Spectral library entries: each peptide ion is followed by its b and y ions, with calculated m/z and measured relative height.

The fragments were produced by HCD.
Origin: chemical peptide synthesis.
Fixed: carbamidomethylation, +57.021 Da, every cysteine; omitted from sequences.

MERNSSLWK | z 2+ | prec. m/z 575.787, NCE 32
mz:147.1128 | ab:79 | ion:y1
mz:333.1921 | ab:39 | ion:y2
mz:417.1915 | ab:5 | ion:b3
mz:445.7458 | ab:5 | ion:y7 2+
mz:502.7346 | ab:10 | ion:b8 2+
mz:705.2985 | ab:27 | ion:b6
mz:818.3825 | ab:100 | ion:b7
mz:1004.4619 | ab:43 | ion:b8

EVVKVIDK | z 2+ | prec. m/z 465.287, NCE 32
mz:147.1128 | ab:31 | ion:y1
mz:229.1183 | ab:26 | ion:b2
mz:262.1397 | ab:32 | ion:y2
mz:301.6972 | ab:5 | ion:y5 2+
mz:328.1867 | ab:6 | ion:b3
mz:351.2314 | ab:15 | ion:y6 2+
mz:375.2238 | ab:24 | ion:y3
mz:400.7657 | ab:8 | ion:y7 2+
mz:456.2816 | ab:100 | ion:b4
mz:474.2922 | ab:31 | ion:y4
mz:555.3501 | ab:15 | ion:b5
mz:602.3872 | ab:36 | ion:y5
mz:668.4341 | ab:3 | ion:b6
mz:701.4556 | ab:47 | ion:y6
mz:783.4611 | ab:5 | ion:b7
mz:800.5240 | ab:3 | ion:y7

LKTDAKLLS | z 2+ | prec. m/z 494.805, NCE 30
mz:106.0499 | ab:23 | ion:y1
mz:219.1339 | ab:24 | ion:y2
mz:242.1863 | ab:91 | ion:b2
mz:343.2340 | ab:9 | ion:b3
mz:385.7422 | ab:27 | ion:b7 2+
mz:438.2635 | ab:74 | ion:y8 2+
mz:442.2842 | ab:36 | ion:b8 2+
mz:458.2609 | ab:9 | ion:b4
mz:460.3130 | ab:10 | ion:y4
mz:529.2980 | ab:67 | ion:b5
mz:531.3501 | ab:16 | ion:y5
mz:646.3770 | ab:19 | ion:y6
mz:657.3930 | ab:19 | ion:b6
mz:747.4247 | ab:100 | ion:y7
mz:770.4771 | ab:30 | ion:b7
mz:875.5197 | ab:8 | ion:y8
mz:883.5612 | ab:5 | ion:b8

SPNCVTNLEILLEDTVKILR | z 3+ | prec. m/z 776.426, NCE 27
mz:175.1190 | ab:18 | ion:y1
mz:185.0921 | ab:9 | ion:b2
mz:459.1656 | ab:18 | ion:b4
mz:543.8295 | ab:9 | ion:y9 2+
mz:558.2341 | ab:9 | ion:b5
mz:600.3715 | ab:18 | ion:y10 2+
mz:656.9136 | ab:9 | ion:y11 2+
mz:721.4349 | ab:18 | ion:y12 2+
mz:777.9769 | ab:18 | ion:y13 2+
mz:834.9984 | ab:18 | ion:y14 2+
mz:844.5251 | ab:27 | ion:y7
mz:885.5222 | ab:100 | ion:y15 2+
mz:935.0564 | ab:55 | ion:y16 2+
mz:973.5677 | ab:45 | ion:y8
mz:1015.0717 | ab:36 | ion:y17 2+
mz:1015.4513 | ab:18 | ion:b9
mz:1072.0931 | ab:36 | ion:y18 2+
mz:1086.6517 | ab:45 | ion:y9
mz:1128.5354 | ab:18 | ion:b10
mz:1199.7358 | ab:18 | ion:y10
mz:1312.8198 | ab:9 | ion:y11

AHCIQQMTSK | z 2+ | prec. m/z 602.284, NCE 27
mz:147.1128 | ab:4 | ion:y1
mz:209.1033 | ab:88 | ion:b2
mz:234.1448 | ab:11 | ion:y2
mz:335.1925 | ab:8 | ion:y3
mz:369.1339 | ab:23 | ion:b3
mz:466.2330 | ab:5 | ion:y4
mz:482.2180 | ab:7 | ion:b4
mz:485.7153 | ab:3 | ion:b8 2+
mz:498.2361 | ab:2 | ion:y8 2+
mz:566.7655 | ab:45 | ion:y9 2+
mz:594.2916 | ab:11 | ion:y5
mz:610.2766 | ab:4 | ion:b5
mz:722.3502 | ab:15 | ion:y6
mz:738.3351 | ab:6 | ion:b6
mz:835.4342 | ab:25 | ion:y7
mz:869.3757 | ab:6 | ion:b7
mz:970.4233 | ab:3 | ion:b8
mz:995.4648 | ab:100 | ion:y8
mz:1057.4553 | ab:2 | ion:b9

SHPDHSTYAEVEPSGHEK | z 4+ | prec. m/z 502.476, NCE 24
mz:147.1128 | ab:6 | ion:y1
mz:225.0982 | ab:40 | ion:b2
mz:327.6639 | ab:46 | ion:y6 2+
mz:381.6619 | ab:2 | ion:b7 2+
mz:413.2143 | ab:2 | ion:y3
mz:463.1936 | ab:4 | ion:b8 2+
mz:470.2358 | ab:3 | ion:y4
mz:478.5563 | ab:11 | ion:y13 3+
mz:498.7121 | ab:17 | ion:b9 2+
mz:557.2678 | ab:8 | ion:y5
mz:563.2334 | ab:100 | ion:b10 2+
mz:574.2368 | ab:2 | ion:b5
mz:594.9359 | ab:7 | ion:y16 3+
mz:612.7676 | ab:40 | ion:b11 2+
mz:654.3206 | ab:67 | ion:y6
mz:677.2889 | ab:13 | ion:b12 2+
mz:717.3308 | ab:4 | ion:y13 2+
mz:762.3165 | ab:9 | ion:b7
mz:783.3632 | ab:7 | ion:y7
mz:925.3799 | ab:3 | ion:b8
mz:1125.4596 | ab:8 | ion:b10

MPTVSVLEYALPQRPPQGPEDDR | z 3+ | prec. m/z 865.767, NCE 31
mz:175.1190 | ab:23 | ion:y1
mz:229.1005 | ab:7 | ion:b2
mz:290.1459 | ab:40 | ion:y2
mz:330.1482 | ab:18 | ion:b3
mz:405.1729 | ab:4 | ion:y3
mz:429.2166 | ab:6 | ion:b4
mz:516.2487 | ab:4 | ion:b5
mz:688.2897 | ab:5 | ion:y6
mz:696.3367 | ab:34 | ion:y12 2+
mz:752.8788 | ab:14 | ion:y13 2+
mz:788.3973 | ab:17 | ion:y14 2+
mz:869.9290 | ab:48 | ion:y15 2+
mz:934.4503 | ab:37 | ion:y16 2+
mz:990.9923 | ab:68 | ion:y17 2+
mz:1010.4537 | ab:13 | ion:y9
mz:1040.5265 | ab:28 | ion:y18 2+
mz:1084.0426 | ab:100 | ion:y19 2+
mz:1133.5768 | ab:32 | ion:y20 2+
mz:1184.1006 | ab:34 | ion:y21 2+
mz:1232.6270 | ab:11 | ion:y22 2+

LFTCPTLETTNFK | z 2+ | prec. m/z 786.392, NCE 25
mz:147.1128 | ab:2 | ion:y1
mz:261.1598 | ab:30 | ion:b2
mz:294.1812 | ab:3 | ion:y2
mz:362.2074 | ab:16 | ion:b3
mz:408.2242 | ab:3 | ion:y3
mz:509.2718 | ab:3 | ion:y4
mz:522.2381 | ab:10 | ion:b4
mz:525.7769 | ab:17 | ion:y9 2+
mz:605.7922 | ab:28 | ion:y10 2+
mz:610.3195 | ab:8 | ion:y5
mz:656.3161 | ab:17 | ion:y11 2+
mz:729.8503 | ab:7 | ion:y12 2+
mz:739.3621 | ab:11 | ion:y6
mz:833.4226 | ab:1 | ion:b7
mz:852.4462 | ab:5 | ion:y7
mz:953.4938 | ab:5 | ion:y8
mz:1050.5466 | ab:100 | ion:y9
mz:1210.5773 | ab:15 | ion:y10
mz:1311.6249 | ab:22 | ion:y11

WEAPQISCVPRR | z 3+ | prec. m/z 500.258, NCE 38
mz:175.1190 | ab:40 | ion:y1
mz:316.1292 | ab:19 | ion:b2
mz:387.1663 | ab:2 | ion:b3
mz:387.7056 | ab:9 | ion:y6 2+
mz:428.2728 | ab:11 | ion:y3
mz:444.2476 | ab:15 | ion:y7 2+
mz:508.2769 | ab:19 | ion:y8 2+
mz:556.8033 | ab:100 | ion:y9 2+
mz:592.3218 | ab:65 | ion:y10 2+
mz:656.8431 | ab:29 | ion:y11 2+
mz:687.3719 | ab:6 | ion:y5
mz:774.4039 | ab:15 | ion:y6
mz:887.4880 | ab:10 | ion:y7
mz:1015.5466 | ab:1 | ion:y8

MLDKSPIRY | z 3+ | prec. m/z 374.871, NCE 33
mz:182.0812 | ab:3 | ion:y1
mz:245.1318 | ab:4 | ion:b2
mz:274.6632 | ab:18 | ion:y4 2+
mz:338.1823 | ab:11 | ion:y2
mz:360.1588 | ab:1 | ion:b3
mz:382.2267 | ab:7 | ion:y6 2+
mz:439.7402 | ab:5 | ion:y7 2+
mz:451.2664 | ab:21 | ion:y3
mz:496.2822 | ab:5 | ion:y8 2+
mz:548.3191 | ab:100 | ion:y4
mz:635.3511 | ab:86 | ion:y5
mz:763.4461 | ab:19 | ion:y6
mz:878.4730 | ab:14 | ion:y7

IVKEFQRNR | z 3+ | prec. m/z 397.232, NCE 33
mz:175.1190 | ab:8 | ion:y1
mz:213.1598 | ab:2 | ion:b2
mz:289.1619 | ab:3 | ion:y2
mz:360.6986 | ab:15 | ion:y5 2+
mz:425.2199 | ab:18 | ion:y6 2+
mz:489.2674 | ab:100 | ion:y7 2+
mz:538.8016 | ab:76 | ion:y8 2+
mz:720.3900 | ab:2 | ion:y5
mz:849.4326 | ab:2 | ion:y6

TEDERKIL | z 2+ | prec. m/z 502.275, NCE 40
mz:132.1019 | ab:34 | ion:y1
mz:231.0975 | ab:30 | ion:b2
mz:245.1860 | ab:9 | ion:y2
mz:346.1245 | ab:8 | ion:b3
mz:380.1852 | ab:7 | ion:b6 2+
mz:436.7273 | ab:21 | ion:b7 2+
mz:529.3820 | ab:17 | ion:y4
mz:631.2682 | ab:7 | ion:b5
mz:658.4246 | ab:60 | ion:y5
mz:759.3632 | ab:54 | ion:b6
mz:773.4516 | ab:100 | ion:y6
mz:872.4472 | ab:9 | ion:b7
mz:902.4942 | ab:29 | ion:y7

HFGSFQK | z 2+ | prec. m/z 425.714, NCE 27
mz:147.1128 | ab:51 | ion:y1
mz:275.1714 | ab:15 | ion:y2
mz:285.1346 | ab:96 | ion:b2
mz:288.6319 | ab:2 | ion:b5 2+
mz:342.1561 | ab:7 | ion:b3
mz:422.2398 | ab:8 | ion:y3
mz:429.1881 | ab:37 | ion:b4
mz:509.2718 | ab:5 | ion:y4
mz:566.2933 | ab:85 | ion:y5
mz:576.2565 | ab:49 | ion:b5
mz:704.3151 | ab:34 | ion:b6
mz:713.3617 | ab:100 | ion:y6